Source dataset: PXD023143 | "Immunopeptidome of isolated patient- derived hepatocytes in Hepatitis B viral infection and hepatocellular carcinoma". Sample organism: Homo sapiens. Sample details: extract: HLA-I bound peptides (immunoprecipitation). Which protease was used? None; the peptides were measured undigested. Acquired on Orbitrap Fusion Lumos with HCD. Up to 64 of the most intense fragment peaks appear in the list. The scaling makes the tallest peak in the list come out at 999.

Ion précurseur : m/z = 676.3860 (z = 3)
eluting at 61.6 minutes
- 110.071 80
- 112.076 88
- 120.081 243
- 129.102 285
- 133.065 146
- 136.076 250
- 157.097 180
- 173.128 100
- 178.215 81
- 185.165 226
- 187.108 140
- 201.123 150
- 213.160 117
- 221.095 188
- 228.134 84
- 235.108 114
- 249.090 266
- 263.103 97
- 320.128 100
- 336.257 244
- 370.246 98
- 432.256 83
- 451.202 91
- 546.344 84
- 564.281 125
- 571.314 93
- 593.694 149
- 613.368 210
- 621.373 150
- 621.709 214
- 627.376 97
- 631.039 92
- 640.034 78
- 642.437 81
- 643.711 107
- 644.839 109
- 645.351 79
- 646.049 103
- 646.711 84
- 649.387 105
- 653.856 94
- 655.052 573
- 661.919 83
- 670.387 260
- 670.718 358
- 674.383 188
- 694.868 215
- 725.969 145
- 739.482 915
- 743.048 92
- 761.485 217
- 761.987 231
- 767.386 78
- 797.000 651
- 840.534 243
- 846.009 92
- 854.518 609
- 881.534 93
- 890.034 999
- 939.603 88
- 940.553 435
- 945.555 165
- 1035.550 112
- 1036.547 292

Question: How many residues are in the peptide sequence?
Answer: 19 residues long.

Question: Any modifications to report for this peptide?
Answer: Yes. On the peptide: oxidation on M1.

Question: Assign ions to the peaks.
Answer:
  642.437 y6
  739.482 y7
  370.246 y7++
  840.534 y8
  939.603 y9
  661.919 y12++
  725.969 y13++
  761.485 y14++
  797.000 y15++
  854.518 y16++
  890.034 y17++
  593.694 y17+++
  940.553 y18++
  627.376 y18+++
  249.090 b2
  320.128 b3
  644.839 b12++
  846.009 y16-NH3++
  881.534 y17-NH3++
  221.095 a2
  655.052 precursor-CH4SO+++
  670.387 precursor-H2O+++
  670.718 precursor-NH3+++
  173.128 int(VT-CO)
  185.165 int(IV-CO)
  201.123 int(VT)
  213.160 int(IV)
  228.134 int(LN)
  761.987 y14++ isotope

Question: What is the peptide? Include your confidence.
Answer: M(ox)TADAAKRLNVTPLARIVA (99%)